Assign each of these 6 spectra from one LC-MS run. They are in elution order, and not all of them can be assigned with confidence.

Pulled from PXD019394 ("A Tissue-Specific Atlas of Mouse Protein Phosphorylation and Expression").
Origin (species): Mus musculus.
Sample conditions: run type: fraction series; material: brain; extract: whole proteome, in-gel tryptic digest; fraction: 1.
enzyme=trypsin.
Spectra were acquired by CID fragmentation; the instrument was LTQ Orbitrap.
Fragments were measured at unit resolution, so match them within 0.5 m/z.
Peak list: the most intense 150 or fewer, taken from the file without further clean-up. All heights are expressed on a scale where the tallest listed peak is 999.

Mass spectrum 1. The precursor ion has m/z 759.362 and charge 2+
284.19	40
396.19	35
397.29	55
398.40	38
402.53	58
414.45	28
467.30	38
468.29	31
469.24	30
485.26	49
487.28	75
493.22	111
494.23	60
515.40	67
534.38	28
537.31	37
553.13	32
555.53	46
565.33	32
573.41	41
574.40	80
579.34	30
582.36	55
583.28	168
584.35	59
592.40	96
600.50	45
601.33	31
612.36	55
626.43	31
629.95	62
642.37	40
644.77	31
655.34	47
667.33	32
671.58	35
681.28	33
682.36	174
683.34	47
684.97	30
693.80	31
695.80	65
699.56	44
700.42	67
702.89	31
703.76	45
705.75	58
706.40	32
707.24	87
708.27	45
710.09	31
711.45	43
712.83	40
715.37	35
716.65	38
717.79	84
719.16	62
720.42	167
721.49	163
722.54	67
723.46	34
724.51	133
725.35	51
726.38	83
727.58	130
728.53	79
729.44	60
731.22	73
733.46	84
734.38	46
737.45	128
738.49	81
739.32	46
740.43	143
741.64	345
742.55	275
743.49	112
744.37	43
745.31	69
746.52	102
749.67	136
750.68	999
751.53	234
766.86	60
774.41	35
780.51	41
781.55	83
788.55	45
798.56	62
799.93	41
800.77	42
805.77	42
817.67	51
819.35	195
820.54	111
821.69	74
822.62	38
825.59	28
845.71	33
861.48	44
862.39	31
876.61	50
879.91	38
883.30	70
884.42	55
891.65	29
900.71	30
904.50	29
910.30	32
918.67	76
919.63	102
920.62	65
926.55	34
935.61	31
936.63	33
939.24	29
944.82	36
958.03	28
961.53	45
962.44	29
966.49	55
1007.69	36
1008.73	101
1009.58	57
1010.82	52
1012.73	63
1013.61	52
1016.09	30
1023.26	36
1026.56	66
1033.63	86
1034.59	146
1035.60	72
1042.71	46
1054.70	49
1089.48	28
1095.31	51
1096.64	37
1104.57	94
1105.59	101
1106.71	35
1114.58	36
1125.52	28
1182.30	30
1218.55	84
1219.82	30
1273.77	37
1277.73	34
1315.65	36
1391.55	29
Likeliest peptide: QD[+57.0215]LADVVQVC[+57.0215]EGK, 55%; alternatively [+57.0215]-QDLADVVQVC[+57.0215]EGK, 15%
Peak identities (best match): parent-H2O^2+ 750.68; y7 819.35; b6-NH3 682.36; b5-NH3 583.28; y6 720.42; y7 iso1 820.54; y4 493.22; y5 592.40; y10 1104.57; y9 1033.63; b7-NH3 781.55; b7 798.56; b5-NH3 iso1 584.35; b3-NH3 397.29; b5-H2O 582.36; b4 485.26; b6-NH3 iso1 683.34; b7-H2O 780.51; b2-NH3 284.19; b4-H2O 467.30; b3-H2O 396.19; b8 926.55

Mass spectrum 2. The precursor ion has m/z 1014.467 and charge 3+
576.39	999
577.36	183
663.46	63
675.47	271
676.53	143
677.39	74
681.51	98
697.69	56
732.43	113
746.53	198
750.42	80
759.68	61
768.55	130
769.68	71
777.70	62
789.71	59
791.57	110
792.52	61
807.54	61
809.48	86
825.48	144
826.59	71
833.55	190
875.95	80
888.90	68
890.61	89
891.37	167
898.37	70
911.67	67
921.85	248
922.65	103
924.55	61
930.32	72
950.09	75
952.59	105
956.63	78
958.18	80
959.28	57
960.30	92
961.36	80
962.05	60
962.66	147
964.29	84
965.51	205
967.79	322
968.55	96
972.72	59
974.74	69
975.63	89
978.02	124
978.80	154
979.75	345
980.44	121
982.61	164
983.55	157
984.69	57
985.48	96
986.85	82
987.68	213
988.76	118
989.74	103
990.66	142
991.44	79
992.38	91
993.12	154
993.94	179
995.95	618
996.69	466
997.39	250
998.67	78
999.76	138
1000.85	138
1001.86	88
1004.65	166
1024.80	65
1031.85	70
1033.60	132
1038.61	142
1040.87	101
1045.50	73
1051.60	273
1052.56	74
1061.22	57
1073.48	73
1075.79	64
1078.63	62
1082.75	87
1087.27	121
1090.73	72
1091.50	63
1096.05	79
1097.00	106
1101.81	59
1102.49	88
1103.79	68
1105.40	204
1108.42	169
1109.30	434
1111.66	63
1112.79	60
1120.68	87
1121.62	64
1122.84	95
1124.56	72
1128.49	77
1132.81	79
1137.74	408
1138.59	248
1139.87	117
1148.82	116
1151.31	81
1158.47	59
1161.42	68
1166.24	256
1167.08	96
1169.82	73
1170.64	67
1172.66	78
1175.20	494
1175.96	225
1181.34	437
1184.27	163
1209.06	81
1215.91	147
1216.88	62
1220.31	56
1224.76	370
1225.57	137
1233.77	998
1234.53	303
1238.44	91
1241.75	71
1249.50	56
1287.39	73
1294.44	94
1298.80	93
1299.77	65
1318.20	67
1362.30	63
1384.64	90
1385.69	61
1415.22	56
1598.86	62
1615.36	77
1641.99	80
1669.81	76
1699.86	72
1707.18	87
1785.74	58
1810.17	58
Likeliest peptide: TSTYDLSGPEGPGPFEASQSAESAVPASSSK, 99%
Peak identities: y6 576.39; b25^2+ 1233.77; y21^2+ or b20-H2O^2+ 995.95; b24-H2O^2+ 1175.20; y25^2+ 1181.34; y23^2+ 1109.30; y24^2+ 1137.74; b25-H2O^2+ 1224.76; y20^2+ 967.79; b10 1051.60; y7 675.47; y8 746.53; y9 833.55; y6 iso1 577.36; b24^2+ 1184.27; y10 962.66; b8 825.48; y7 iso1 676.53; y11 1033.60; y16^2+ or b7 768.55; b23^2+ 1148.82; b19-H2O^2+ 952.59; b6 681.51; y18^2+ 890.61; y12 1120.68; b16-H2O^2+ 809.48; b7-H2O 750.42; b10 iso1 1052.56; b8 iso1 826.59; y12 iso1 1121.62; b6-H2O 663.46; b8-H2O 807.54

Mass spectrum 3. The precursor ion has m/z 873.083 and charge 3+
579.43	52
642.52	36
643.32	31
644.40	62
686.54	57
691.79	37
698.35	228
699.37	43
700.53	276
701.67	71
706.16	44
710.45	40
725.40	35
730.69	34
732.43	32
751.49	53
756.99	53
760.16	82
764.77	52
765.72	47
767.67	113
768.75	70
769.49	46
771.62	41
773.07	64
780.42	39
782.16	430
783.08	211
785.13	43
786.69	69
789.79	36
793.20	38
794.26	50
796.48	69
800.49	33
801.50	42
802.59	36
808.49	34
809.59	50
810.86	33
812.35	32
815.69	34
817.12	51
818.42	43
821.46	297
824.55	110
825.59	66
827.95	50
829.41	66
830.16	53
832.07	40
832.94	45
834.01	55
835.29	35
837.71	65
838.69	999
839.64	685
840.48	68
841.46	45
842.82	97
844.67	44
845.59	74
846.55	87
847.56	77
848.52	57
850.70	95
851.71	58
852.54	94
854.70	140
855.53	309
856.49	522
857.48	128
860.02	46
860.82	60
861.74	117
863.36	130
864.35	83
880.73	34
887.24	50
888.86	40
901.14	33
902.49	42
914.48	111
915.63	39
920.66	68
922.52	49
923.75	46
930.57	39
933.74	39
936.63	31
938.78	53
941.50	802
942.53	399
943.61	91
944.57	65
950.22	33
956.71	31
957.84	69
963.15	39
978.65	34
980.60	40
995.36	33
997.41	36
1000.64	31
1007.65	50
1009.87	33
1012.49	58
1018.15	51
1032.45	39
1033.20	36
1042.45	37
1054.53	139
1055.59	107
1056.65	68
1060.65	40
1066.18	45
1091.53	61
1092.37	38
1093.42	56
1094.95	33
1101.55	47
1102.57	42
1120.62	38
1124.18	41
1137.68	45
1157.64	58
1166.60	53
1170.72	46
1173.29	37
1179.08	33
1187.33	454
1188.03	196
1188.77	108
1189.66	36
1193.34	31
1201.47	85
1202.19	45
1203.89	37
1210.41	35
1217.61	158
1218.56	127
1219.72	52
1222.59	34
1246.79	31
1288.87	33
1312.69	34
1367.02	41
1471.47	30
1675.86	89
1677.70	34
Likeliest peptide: AC[+57.0215]NAHGGVFKDEIYIPLQDEDPK selected as M+1, 85%
Peak identities: b15^2+ 838.69; y8 941.50; b21^2+ 1187.33; b14^2+ 782.16; y8 iso1 942.53; b13^2+ 700.53; y10 1217.61; y9 1054.53; y10 iso1 1218.56; b9 914.48; y9 iso1 1055.59; b15 1675.86; b11 1157.64; b9 iso1 915.63; b10 1042.45

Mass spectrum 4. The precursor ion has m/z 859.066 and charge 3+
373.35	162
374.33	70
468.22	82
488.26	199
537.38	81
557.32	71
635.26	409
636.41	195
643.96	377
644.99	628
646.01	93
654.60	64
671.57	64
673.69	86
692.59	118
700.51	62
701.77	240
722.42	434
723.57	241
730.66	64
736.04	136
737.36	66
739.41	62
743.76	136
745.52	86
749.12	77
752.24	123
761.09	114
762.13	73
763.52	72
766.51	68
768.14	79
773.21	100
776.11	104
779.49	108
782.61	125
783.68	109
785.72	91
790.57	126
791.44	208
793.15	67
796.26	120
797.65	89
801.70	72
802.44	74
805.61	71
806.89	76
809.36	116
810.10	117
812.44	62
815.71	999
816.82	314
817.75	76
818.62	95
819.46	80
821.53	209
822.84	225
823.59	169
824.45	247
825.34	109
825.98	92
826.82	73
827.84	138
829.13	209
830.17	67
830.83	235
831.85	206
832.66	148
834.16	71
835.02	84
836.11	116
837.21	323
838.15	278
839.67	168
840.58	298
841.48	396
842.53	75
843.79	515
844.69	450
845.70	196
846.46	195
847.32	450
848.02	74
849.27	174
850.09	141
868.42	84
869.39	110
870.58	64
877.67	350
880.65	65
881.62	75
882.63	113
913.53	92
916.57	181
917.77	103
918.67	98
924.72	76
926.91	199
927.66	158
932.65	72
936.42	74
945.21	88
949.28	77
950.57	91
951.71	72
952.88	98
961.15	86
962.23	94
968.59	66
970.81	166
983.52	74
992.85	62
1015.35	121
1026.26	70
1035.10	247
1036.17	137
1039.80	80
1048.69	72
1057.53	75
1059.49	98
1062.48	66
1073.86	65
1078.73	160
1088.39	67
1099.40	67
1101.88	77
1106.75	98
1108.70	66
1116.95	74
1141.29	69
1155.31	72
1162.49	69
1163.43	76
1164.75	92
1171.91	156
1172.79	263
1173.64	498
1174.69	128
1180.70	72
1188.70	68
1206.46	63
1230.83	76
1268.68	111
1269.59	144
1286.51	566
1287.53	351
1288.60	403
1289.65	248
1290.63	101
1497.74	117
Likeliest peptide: QGELEEEDENLPIQEVSFDPEK selected as M+1, 98%
Peak identities: y11^2+ 644.99; b11 1286.51; b10 or y10-H2O 1173.64; y6 722.42; y5 635.26; y11 1288.60; b11^2+ 643.96; b11 iso1 1287.53; b15^2+ 877.67; y11 iso1 1289.65; y6 iso1 723.57; y12^2+ 701.77; y14^2+ 822.84; y7 821.53; b16^2+ 926.91; y4 488.26; y5 iso1 636.41; b17^2+ 970.81; y3 373.35; b12^2+ or y12-H2O^2+ 692.59; b9 1059.49; y8 950.57; y16^2+ 945.21; b5 557.32; y15^2+ 880.65

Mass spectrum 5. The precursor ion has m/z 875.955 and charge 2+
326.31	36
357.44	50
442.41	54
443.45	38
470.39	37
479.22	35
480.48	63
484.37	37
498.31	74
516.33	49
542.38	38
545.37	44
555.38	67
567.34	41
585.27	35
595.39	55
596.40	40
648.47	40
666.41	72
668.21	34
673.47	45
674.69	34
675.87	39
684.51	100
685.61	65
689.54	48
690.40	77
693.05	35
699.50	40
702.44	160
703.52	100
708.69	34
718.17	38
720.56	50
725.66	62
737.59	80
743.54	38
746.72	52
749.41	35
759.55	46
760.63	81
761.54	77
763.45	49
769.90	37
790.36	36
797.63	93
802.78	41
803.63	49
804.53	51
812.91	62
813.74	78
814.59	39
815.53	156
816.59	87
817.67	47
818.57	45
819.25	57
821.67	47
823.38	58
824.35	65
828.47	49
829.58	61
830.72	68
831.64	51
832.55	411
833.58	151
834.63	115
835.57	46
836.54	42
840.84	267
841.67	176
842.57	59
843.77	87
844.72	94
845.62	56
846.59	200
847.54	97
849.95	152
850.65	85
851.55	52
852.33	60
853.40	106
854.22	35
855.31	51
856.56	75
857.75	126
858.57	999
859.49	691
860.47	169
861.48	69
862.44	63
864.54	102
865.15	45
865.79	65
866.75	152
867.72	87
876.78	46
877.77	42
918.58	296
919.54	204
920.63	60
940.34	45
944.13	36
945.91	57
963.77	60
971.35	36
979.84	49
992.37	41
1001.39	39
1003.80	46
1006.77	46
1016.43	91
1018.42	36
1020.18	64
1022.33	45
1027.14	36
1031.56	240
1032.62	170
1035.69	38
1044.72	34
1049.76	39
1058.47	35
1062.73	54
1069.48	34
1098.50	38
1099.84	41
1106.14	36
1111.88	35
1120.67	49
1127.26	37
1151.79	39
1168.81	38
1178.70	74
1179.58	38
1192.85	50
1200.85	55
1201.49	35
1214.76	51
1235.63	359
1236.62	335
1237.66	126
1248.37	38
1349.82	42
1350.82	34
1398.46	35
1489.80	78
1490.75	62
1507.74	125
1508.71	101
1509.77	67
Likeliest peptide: ETATIGFINN[+0.9840]FGQIPK, 60%; alternatively ETATIGFIN[+0.9840]NFGQIPK, 25%; alternatively ETATIGFINNFGQ[+0.9840]IPK, 10%
Peak identities (best match): y11 1235.63; y11 iso1 1236.62; y8 918.58; y9 1031.56; y8 iso1 919.54; y9 iso1 1032.62; b7-H2O 702.44; b8-H2O 815.53; b14 1507.74; b14 iso1 1508.71; b8-H2O iso1 816.59; b14-H2O 1489.80; b5-H2O 498.31; y10 1178.70; b6-H2O 555.38; a6 545.37; y10 iso1 1179.58; y5 542.38

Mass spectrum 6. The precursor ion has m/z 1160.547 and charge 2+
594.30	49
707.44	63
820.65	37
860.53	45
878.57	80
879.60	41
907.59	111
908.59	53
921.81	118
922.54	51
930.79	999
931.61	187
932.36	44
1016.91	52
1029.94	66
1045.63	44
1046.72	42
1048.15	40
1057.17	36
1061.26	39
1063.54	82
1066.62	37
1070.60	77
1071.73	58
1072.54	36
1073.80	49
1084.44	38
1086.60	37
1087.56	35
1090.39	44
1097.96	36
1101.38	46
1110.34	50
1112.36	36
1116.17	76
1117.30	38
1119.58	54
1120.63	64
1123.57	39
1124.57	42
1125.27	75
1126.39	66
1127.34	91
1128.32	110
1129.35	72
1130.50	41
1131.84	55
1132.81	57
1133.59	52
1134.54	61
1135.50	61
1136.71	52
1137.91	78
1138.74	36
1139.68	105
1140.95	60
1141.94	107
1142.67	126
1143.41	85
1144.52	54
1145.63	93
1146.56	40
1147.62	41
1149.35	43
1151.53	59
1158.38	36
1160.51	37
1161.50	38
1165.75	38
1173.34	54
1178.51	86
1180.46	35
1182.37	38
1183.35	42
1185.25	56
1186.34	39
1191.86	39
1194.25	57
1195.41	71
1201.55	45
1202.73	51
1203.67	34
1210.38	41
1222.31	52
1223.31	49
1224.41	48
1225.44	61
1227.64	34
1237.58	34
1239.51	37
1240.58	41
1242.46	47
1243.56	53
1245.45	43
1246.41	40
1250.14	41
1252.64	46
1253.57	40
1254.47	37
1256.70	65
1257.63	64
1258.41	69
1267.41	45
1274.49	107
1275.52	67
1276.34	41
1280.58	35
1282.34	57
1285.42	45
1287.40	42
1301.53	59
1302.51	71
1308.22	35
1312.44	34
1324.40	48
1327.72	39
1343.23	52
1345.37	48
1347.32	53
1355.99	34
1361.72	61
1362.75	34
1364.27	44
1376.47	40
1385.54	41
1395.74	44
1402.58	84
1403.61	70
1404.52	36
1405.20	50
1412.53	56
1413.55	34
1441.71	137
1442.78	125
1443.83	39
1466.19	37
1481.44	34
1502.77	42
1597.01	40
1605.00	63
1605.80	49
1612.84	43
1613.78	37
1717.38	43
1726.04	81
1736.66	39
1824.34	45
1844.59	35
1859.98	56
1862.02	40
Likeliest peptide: ATDGDPGTYGQVSYSIINDFAK selected as M+1, 99%
Peak identities: y17^2+ 930.79; y13 1441.71; y13 iso1 1442.78; y17-H2O^2+ 921.81; y8 907.59; y10-H2O 1139.68; b12-NH3 1145.63; b11 1063.54; b17 1726.04; b9 878.57; y9 1070.60; y11 1256.70; y11 iso1 1257.63; y6 707.44; y9 iso1 1071.73; y17 1859.98; y8 iso1 908.59; y5 594.30; b16 1612.84; b9 iso1 879.60; b12-NH3 iso1 1146.56; b16 iso1 1613.78; y7 820.65